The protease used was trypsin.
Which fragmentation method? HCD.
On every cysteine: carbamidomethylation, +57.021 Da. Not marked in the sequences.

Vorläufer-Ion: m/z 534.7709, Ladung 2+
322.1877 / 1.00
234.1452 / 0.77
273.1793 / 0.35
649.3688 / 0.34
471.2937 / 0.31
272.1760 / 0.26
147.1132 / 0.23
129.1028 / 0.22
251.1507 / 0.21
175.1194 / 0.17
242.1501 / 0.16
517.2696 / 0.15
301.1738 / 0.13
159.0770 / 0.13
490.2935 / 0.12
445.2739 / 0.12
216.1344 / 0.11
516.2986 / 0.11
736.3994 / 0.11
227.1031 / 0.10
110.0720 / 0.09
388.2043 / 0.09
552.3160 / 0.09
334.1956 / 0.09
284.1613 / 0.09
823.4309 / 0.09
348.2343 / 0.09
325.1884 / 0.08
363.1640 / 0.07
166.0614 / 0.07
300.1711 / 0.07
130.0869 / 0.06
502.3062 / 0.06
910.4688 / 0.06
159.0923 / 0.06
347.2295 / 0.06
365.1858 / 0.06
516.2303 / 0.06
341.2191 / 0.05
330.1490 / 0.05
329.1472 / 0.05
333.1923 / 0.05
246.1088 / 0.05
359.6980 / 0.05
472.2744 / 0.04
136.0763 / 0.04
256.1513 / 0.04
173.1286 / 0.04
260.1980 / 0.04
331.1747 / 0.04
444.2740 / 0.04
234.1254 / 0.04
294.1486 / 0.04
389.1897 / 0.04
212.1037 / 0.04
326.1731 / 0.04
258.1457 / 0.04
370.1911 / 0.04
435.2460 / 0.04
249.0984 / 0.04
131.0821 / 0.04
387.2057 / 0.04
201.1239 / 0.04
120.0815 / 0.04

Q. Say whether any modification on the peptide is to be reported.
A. No.

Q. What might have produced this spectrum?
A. TGSSSPPGGPPK (secure)

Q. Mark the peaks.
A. 649.3688 (y(7)), 147.1132 (y(1)), 129.1028 (y(1)-18), 159.0770 (b(2)), 736.3994 (y(8)), 552.3160 (y(6)), 823.4309 (y(9)), 325.1884 (y(7)^2), 130.0869 (y(1)-17), 910.4688 (y(10)), 341.2191 (y(3)), 246.1088 (b(3)), 359.6980 (y(8)-18^2), 131.0821 (a(2))

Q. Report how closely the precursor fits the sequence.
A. Referenced to the computed m/z of 534.7696, the error is +2.3 ppm.

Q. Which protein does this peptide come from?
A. Paxillin (PXN, P49023), residues 318 to 329.

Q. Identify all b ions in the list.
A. b2 and b3.